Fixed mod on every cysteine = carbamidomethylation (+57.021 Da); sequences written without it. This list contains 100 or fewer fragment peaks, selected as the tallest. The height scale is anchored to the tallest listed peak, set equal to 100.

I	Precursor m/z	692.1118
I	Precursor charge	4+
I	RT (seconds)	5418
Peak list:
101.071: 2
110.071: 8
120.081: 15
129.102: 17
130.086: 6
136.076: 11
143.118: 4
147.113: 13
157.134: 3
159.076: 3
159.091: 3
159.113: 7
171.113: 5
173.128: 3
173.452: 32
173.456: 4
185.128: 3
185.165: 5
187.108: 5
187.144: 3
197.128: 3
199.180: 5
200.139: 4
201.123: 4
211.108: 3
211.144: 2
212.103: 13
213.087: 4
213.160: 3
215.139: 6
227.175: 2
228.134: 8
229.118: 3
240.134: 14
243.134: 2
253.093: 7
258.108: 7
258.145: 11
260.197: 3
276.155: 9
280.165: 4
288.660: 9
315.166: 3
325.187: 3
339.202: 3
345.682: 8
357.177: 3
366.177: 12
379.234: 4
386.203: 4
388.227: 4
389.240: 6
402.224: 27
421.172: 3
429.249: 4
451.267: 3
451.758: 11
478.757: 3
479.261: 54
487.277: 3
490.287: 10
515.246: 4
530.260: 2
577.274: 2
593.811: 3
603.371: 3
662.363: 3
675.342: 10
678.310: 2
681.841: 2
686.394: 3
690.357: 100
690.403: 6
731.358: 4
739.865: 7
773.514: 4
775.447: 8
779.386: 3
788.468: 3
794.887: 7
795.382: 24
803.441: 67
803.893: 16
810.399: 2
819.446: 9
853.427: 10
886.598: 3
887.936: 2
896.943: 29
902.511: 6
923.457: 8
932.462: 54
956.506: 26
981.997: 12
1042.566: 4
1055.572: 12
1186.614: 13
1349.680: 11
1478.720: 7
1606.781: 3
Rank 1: HDLLPNLVASVQEYMVHESITLEK 0.99
PTMs: none
Bonds covered: 22 of 23
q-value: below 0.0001
Taxon: Sulfurospirillum multivorans
Observed mass: 2764.418 Da
Annotation:
101.07,imm Q
110.07,imm H
129.10,y1-H2O
130.09,y1-NH3
136.08,imm Y
143.12,internal VA-CO
147.11,y1
159.08,internal AS
159.11,internal SV-CO
171.11,internal VA
173.13,internal SI-CO
185.17,internal LV-CO
187.11,internal SV
187.14,internal IT-CO
197.13,internal IT-H2O
199.18,internal LL-CO
200.14,internal NL-CO
201.12,internal SI
211.14,internal LP
212.10,internal PN
213.16,internal LV
215.14,internal IT
227.18,internal LL
228.13,internal NL
229.12,internal DL
240.13,b4++
243.13,internal LE
253.09,b2
258.11,internal QE
258.15,y2-H2O
276.16,y2
288.66,b5++
315.17,internal SVQ
325.19,internal LPN
345.68,b6++
357.18,internal VQE
366.18,b3
386.20,internal ASVQ
389.24,y3
402.22,b7++
421.17,internal QEY
451.27,a4
451.76,b8++
478.76,y8++
479.26,b4
487.28,b9++
490.29,y4
593.81,y10++
603.37,y5
662.36,a6
675.34,y11++
690.36,b6
690.40,y6
731.36,y12-NH3++
739.87,y12++
775.45,a7
794.89,y13-H2O++
795.38,y13-NH3++
803.44,b7
803.89,y13++
819.45,y7
853.43,y14++
887.94,y15-H2O++
896.94,y15++
902.51,b8
923.46,y16-H2O++
932.46,y16++
956.51,y8
982.00,y17++
1042.57,b10-H2O
1055.57,y9
1186.61,y10
1349.68,y11
1478.72,y12
1606.78,y13

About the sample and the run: The study's record names Sulfurospirillum multivorans and Sulfurospirillum cavolei NBRC 109482. The sample: material: cells; extract: crude extract, short SDS gel cleanup. The sample was digested using trypsin. MS instrument: Orbitrap Fusion | fragmentation: HCD.